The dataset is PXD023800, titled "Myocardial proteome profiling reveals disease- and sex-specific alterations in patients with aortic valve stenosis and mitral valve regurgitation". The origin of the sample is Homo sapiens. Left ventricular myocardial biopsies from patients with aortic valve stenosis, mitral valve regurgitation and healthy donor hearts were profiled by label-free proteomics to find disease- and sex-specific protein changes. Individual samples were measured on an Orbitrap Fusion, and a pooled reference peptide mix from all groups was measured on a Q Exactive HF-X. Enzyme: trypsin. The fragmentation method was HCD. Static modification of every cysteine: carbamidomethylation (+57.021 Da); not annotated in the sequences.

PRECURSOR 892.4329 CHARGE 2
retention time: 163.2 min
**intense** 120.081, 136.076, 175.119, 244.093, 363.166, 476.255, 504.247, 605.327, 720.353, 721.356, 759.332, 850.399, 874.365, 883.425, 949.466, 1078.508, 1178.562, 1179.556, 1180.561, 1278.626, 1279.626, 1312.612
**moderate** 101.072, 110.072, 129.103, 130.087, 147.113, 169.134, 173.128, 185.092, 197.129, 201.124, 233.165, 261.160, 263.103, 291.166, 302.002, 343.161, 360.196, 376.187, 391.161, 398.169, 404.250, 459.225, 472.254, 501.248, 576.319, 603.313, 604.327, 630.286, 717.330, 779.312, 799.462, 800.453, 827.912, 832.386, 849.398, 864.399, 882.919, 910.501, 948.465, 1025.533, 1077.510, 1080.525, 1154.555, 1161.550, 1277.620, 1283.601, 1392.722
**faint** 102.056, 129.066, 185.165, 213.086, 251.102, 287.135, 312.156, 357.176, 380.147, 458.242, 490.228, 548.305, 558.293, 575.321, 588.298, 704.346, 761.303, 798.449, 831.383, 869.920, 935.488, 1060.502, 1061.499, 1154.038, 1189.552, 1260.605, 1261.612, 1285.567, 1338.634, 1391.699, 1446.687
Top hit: ESVRPLLDDEEYYR
Estimated confidence: 99%
Modified residues: none; Elemental formula: C78H118N20O28; Calculated mass: 1782.8424 Da; Intensity explained: 22%; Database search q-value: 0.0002; Protein's organism: Homo sapiens; Residues the ladder does not order: S2-R4, P5-D8
Peaks accounted for: 883.425: precursor-H2O++, 136.076: Imm-Y, 175.119: y1, 874.365: y6, 759.332: y5, 1312.612: y10, 910.501: b8, 1025.533: b9, 827.912: y13++, 472.254: b4, 1283.601: b11, 501.248: y3, 630.286: y4, 1154.555: b10, 1446.687: b12, 102.056: a1